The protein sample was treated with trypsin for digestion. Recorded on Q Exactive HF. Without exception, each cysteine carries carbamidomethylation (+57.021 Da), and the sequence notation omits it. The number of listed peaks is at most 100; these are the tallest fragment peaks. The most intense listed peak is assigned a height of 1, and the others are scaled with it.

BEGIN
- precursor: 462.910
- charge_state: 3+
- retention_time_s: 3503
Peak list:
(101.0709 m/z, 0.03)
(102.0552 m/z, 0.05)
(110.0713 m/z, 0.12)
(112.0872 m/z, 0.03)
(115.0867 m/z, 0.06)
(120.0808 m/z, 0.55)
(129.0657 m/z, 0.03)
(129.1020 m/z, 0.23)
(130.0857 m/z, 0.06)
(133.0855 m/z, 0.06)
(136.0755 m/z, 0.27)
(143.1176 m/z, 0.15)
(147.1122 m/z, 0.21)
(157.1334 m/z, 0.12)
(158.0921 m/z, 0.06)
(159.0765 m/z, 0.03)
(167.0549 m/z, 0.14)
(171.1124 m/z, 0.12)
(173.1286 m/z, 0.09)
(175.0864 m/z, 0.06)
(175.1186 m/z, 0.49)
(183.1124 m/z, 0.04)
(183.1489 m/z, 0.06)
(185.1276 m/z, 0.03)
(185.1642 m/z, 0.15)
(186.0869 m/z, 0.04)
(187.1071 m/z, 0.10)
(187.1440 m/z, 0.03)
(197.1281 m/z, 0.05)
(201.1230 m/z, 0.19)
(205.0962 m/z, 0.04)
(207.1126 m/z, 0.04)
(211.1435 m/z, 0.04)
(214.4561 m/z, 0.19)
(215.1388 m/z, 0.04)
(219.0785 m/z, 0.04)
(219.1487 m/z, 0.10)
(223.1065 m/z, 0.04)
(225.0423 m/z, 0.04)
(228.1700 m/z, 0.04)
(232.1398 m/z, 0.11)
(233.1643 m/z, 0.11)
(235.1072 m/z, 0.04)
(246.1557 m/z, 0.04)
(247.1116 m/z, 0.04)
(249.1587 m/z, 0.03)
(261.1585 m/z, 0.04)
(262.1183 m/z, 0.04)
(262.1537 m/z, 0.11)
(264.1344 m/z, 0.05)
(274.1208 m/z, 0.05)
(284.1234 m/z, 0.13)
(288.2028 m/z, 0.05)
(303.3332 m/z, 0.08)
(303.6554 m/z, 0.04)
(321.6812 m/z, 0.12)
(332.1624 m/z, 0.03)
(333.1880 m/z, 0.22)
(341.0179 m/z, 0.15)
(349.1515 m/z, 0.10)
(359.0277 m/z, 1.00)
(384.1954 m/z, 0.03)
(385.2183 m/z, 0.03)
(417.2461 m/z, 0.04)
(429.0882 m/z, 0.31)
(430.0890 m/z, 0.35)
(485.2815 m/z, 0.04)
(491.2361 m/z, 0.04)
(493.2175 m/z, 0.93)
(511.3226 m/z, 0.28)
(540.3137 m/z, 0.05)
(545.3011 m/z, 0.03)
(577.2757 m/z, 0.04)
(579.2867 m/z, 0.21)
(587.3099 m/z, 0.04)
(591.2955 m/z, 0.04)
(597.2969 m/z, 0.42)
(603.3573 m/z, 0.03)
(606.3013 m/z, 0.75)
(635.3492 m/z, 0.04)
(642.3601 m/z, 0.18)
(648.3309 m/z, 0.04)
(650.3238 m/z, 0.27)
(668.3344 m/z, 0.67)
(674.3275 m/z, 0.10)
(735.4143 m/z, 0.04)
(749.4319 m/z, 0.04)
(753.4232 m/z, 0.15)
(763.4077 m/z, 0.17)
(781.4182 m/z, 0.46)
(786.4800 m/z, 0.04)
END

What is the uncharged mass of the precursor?
The m/z less the proton mass (1.00728), all multiplied by 3, is 1385.708 Da.

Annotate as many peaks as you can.
102.0552 = a1; 112.0872 = R-NH3 immonium; 158.0921 = y1-NH3; 175.1186 = y1; 201.1230 = a2; 232.1398 = y2; 247.1116 = y4++; 284.1234 = int PDA; 303.6554 = y5++; 333.1880 = y3; 385.2183 = b3; 493.2175 = y4; 579.2867 = b5-H2O; 597.2969 = b5; 606.3013 = y5; 650.3238 = b6-H2O; 668.3344 = b6; 753.4232 = a7; 763.4077 = b7-H2O; 781.4182 = b7

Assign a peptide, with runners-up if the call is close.
EVRPDAIICTGR
Assignment confidence: very strong, 99%

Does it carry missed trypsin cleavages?
No missed sites.

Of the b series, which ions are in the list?
b3, b5, b6 and b7.